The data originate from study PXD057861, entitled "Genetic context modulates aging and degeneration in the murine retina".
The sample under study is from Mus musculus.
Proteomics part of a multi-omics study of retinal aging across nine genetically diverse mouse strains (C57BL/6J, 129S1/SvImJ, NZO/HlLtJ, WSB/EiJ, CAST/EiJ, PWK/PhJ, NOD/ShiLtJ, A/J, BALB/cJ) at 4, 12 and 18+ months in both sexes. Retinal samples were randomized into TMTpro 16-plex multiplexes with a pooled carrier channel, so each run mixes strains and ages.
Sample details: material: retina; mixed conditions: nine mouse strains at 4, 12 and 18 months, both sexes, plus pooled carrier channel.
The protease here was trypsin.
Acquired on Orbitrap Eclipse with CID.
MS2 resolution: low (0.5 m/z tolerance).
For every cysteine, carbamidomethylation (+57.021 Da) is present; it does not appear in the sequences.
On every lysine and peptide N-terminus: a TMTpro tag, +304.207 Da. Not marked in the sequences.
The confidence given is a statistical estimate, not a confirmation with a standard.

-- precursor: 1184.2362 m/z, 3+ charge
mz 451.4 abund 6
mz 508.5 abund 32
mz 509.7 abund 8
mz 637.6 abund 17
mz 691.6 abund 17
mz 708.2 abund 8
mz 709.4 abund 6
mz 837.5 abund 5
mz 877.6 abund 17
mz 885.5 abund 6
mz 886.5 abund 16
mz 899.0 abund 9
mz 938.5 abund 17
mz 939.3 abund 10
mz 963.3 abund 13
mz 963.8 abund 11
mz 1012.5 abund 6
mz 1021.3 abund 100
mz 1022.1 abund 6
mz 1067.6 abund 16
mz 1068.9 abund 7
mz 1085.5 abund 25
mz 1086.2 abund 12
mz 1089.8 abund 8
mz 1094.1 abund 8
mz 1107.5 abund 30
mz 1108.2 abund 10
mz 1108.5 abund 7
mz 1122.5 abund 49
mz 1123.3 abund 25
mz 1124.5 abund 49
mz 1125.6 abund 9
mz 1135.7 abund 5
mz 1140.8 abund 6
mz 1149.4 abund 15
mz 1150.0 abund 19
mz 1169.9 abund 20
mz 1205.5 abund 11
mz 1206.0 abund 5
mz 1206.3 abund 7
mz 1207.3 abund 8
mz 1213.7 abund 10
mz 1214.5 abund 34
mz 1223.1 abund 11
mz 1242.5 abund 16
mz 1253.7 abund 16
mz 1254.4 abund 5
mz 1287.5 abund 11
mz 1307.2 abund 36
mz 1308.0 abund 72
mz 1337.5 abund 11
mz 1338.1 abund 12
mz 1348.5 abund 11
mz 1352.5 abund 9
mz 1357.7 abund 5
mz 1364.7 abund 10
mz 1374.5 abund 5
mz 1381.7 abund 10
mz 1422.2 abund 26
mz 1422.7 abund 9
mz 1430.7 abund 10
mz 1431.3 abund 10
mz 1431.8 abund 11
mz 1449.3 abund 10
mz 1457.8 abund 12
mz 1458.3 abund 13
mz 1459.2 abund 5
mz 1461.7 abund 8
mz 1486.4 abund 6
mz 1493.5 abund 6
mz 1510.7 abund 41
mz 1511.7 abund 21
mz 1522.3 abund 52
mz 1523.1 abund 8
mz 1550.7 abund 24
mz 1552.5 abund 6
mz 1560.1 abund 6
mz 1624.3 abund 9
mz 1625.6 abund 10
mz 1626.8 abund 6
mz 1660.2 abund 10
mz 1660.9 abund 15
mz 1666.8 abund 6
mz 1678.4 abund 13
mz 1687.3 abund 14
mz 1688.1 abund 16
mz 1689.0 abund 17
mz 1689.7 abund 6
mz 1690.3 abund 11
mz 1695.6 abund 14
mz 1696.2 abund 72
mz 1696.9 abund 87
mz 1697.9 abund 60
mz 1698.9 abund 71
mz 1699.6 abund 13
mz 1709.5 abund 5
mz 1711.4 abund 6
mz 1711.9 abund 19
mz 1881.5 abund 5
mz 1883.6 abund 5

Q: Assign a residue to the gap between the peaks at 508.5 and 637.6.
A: Taking the difference yields 129.1, in agreement with glutamate (E), residue mass 129.0.

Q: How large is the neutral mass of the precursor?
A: With 1.00728 as the proton mass, (m/z − 1.00728) × 3 = 3549.687 Da.

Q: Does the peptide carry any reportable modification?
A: No, none to report.

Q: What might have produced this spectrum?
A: EQEGETEAEGKEDEQEGETEAEGK (confident)

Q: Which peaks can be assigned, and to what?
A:
y1: 451.4
y2: 508.5
y2 isotope: 509.7
y3: 637.6
b3 or y10^2: 691.6
y5: 837.5
b5: 877.6
b11^2: 899.0
y6: 938.5
y6 isotope: 939.3
b12^2: 963.8
b13^2: 1021.3
y7: 1067.6
b14^2 or y14-H2O^2: 1085.5
y14^2: 1094.1
b7: 1107.5
y15^2: 1122.5
y8: 1124.5
y8 isotope: 1125.6
b15-H2O^2: 1140.8
b15^2: 1150.0
b16^2: 1214.5
y17^2: 1223.1
b17^2: 1242.5
y9: 1253.7
y18^2: 1287.5
b18^2: 1307.2
y19^2: 1338.1
b19^2: 1357.7
b10: 1364.7
y10: 1381.7
y21^2: 1430.7
b21^2: 1457.8
y22-H2O^2: 1486.4
y11: 1510.7
y11 isotope: 1511.7
b22^2: 1522.3

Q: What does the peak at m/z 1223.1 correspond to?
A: At m/z 1223.1 the ion is y17^2, which denotes the last 17 residues (AEGKEDEQEGETEAEGK), charge 2+.

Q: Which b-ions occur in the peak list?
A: b5, b7, b10, b11, b12, b13, b15, b16, b17, b18, b19, b21 and b22.

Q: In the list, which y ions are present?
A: y1, y2, y3, y5, y6, y7, y8, y9, y10, y11, y14, y15, y17, y18, y19 and y21.

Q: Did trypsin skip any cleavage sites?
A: Missed after K11; count 1.